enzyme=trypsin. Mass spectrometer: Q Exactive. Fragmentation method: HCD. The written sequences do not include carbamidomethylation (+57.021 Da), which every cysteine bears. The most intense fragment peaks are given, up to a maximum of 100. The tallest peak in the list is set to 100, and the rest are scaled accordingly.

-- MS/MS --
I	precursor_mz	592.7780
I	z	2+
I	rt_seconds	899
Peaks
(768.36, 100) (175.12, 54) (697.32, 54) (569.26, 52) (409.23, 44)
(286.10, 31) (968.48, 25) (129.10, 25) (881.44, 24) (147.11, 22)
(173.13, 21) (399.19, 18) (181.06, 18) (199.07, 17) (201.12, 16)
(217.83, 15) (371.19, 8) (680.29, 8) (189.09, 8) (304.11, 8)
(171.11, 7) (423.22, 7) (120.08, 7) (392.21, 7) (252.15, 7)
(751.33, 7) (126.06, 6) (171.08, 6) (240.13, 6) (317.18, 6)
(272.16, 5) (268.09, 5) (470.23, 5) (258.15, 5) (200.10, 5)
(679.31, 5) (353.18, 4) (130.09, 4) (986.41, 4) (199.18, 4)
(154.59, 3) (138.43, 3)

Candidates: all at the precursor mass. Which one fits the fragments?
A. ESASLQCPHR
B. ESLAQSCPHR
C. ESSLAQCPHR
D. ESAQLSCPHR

The answer is ESSLAQCPHR, option C.

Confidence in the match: 0.99
Matched peaks: [(768.36, "y6"), (175.12, "y1"), (697.32, "y5"), (569.26, "y4"), (409.23, "y3"), (286.10, "b3-H2O"), (968.48, "y8"), (881.44, "y7"), (173.13, "internal SL-CO"), (399.19, "b4-H2O"), (199.07, "b2-H2O"), (201.12, "internal SL"), (680.29, "y5-NH3"), (189.09, "a2"), (304.11, "b3"), (392.21, "y3-NH3"), (751.33, "y6-NH3"), (470.23, "b5-H2O"), (200.10, "internal AQ")]